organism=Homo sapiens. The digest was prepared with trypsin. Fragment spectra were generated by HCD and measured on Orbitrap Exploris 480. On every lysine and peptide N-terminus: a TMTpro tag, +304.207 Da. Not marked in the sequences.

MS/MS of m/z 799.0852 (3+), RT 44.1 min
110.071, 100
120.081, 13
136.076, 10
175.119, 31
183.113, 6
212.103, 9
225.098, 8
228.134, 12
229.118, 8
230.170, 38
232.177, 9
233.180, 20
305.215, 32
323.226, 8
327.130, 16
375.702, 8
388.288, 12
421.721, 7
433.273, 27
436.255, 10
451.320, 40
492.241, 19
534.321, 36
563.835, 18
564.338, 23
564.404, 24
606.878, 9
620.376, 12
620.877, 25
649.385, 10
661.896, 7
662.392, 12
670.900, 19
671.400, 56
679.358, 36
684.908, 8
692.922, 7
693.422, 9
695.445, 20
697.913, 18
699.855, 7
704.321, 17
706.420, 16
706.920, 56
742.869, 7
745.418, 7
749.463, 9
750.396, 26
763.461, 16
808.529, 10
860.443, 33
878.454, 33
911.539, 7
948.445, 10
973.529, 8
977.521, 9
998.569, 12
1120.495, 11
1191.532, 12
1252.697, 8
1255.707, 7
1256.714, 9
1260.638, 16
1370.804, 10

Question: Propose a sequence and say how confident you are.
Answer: QTPNDLTGEHSCIMLK
Probability: 99%

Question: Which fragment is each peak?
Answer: 110.071: immonium H; 305.215: intact tag; 327.130: int PND; 433.273: b1; 451.320: y1; 534.321: b2; 564.404: y2; 695.445: y3; 742.869: b11++; 745.418: b4; 808.529: y4; 860.443: b5; 911.539: y5; 973.529: b6; 998.569: y6; 1260.638: b9

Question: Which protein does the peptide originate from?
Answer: RNA cytidine acetyltransferase (NAT10, Q9H0A0), residues 735 to 750.

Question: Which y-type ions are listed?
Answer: y1, y2, y3, y4, y5 and y6.